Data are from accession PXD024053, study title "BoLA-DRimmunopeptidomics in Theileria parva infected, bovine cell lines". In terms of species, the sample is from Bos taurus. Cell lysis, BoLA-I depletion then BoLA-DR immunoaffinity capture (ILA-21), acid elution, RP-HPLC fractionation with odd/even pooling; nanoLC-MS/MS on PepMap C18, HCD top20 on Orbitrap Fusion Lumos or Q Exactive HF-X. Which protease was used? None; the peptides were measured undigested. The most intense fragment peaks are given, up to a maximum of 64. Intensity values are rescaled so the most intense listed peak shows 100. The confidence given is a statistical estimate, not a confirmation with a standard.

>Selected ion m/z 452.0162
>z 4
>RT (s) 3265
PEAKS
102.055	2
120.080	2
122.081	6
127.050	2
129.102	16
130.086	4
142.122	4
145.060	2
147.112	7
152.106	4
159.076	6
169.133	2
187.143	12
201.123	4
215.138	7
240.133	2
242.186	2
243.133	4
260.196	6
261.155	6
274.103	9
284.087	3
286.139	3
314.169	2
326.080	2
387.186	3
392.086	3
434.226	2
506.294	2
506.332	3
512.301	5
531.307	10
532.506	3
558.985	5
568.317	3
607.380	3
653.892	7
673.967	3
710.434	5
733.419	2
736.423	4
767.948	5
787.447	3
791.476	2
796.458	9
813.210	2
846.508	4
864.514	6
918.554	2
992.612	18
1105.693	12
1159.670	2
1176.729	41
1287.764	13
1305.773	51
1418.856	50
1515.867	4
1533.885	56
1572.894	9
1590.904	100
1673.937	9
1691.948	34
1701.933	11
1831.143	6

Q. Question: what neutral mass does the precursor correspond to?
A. By the relation M = (m/z − 1.00728) × 4, M is 1804.036 Da.

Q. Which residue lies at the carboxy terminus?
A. It is lysine (K).

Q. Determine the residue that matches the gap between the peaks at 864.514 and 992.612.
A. The observed gap, 128.098, agrees with the residue mass of lysine (K), 128.095.

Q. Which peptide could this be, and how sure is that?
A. {"LTGDLEALKKETFVLK": 0.99}

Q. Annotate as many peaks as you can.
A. [(102.06, "Imm-E"), (120.08, "Imm-F"), (129.10, "y1-18"), (130.09, "y1-17"), (147.11, "y1"), (159.08, "int. TG"), (187.14, "a2"), (215.14, "b2"), (242.19, "y2-18"), (243.13, "int. LE"), (260.20, "y2"), (274.10, "int. TGD"), (286.14, "int. GDL"), (314.17, "int. LEA"), (387.19, "b4"), (506.33, "y4"), (607.38, "y5"), (736.42, "y6"), (787.45, "y14-17^2"), (846.51, "y7-18"), (864.51, "y7"), (992.61, "y8"), (1105.69, "y9"), (1176.73, "y10"), (1287.76, "y11-18"), (1305.77, "y11"), (1418.86, "y12"), (1515.87, "y13-18"), (1533.89, "y13"), (1572.89, "y14-18"), (1590.90, "y14"), (1673.94, "y15-18"), (1691.95, "y15")]